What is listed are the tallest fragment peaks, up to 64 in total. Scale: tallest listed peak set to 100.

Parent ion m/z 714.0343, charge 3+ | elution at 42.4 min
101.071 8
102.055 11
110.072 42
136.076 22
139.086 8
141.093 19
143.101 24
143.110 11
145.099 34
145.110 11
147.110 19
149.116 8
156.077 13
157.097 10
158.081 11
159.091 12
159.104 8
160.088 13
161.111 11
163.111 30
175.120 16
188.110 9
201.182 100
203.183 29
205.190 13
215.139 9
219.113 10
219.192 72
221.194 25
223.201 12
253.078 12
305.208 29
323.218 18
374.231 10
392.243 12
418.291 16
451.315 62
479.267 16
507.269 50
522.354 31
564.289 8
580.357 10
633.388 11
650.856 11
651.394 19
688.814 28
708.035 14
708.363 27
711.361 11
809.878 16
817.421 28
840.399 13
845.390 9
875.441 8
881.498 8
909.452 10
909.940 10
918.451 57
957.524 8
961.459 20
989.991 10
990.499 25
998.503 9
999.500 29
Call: unknown

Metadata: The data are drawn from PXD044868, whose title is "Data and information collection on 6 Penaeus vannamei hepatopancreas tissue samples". The sample was taken from Penaeus vannamei. Conditions of this sample: material: hepatopancreas; treatment: white spot syndrome virus infection; time: 12 h post infection. The protease used was trypsin. Spectrometer: Q Exactive HF.